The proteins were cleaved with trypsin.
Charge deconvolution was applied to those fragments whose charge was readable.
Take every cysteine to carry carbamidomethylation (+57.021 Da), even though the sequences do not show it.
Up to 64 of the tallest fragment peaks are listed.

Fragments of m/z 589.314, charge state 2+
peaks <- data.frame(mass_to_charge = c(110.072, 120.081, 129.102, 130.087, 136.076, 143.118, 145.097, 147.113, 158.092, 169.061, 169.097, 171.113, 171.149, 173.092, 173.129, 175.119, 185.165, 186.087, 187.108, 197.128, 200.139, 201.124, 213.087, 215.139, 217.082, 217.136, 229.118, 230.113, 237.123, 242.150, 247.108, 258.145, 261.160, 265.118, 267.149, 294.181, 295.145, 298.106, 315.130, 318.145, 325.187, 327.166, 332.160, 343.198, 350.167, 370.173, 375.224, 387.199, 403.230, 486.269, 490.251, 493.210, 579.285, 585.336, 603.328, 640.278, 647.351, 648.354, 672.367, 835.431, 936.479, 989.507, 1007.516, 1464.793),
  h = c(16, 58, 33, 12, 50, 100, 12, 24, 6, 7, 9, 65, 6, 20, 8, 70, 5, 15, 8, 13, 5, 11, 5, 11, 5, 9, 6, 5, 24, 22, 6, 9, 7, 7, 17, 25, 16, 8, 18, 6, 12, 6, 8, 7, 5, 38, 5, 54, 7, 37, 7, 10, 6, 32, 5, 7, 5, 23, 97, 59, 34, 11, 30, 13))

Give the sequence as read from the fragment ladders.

A neutral mass of 1176.613 Da follows from the precursor at m/z 589.314 with charge 2+.

The y series is read from the C-terminus and starts from water plus a proton (19.018):
y1 175.119: +156.101 = R
y3 387.199: +212.080 = a gap that fits D + P (order open)
y4 486.269: +99.070 = V
y5 585.336: +99.067 = V
y6 672.367: +87.031 = S
y7 835.431: +163.064 = Y
y8 936.479: +101.048 = T
y9 1007.516: +71.037 = A
Difference between MH+ and the last y ion: 170.10 = a gap that fits A + V, or G + L/I (order open)

b ladder, starting at 1.007 for a proton, read from the N-terminus:
b2 171.113: +170.106 = a gap that fits A + V, or G + L/I (order open)
b3 242.150: +71.037 = A
b4 343.198: +101.048 = T

That gives [gap 170.106]ATYSVV[gap 212.080]R; these steps do not settle the rest.

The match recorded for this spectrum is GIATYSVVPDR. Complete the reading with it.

GI weighs 170.106, for the gap of 170.106.
PD weighs 212.080, for the gap of 212.080.
Peptide mass: 1176.614 Da (calculated).

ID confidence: high, 99%
Fragment matches: 175.119 is y1, 387.199 is y3, 486.269 is y4, 585.336 is y5, 672.367 is y6, 835.431 is y7, 936.479 is y8, 1007.516 is y9, 171.113 is b2, 242.150 is b3, 343.198 is b4, 158.092 is y1-NH3, 370.173 is y3-NH3, 989.507 is y9-H2O, 325.187 is b4-H2O, 143.118 is a2, 145.097 is internal AT-CO, 169.097 is internal SV-H2O, 173.092 is internal AT, 187.108 is internal SV, 197.128 is internal VP, 213.087 is internal PD, 237.123 is internal TY-CO, 247.108 is internal TY-H2O, 265.118 is internal TY, 136.076 is Y immonium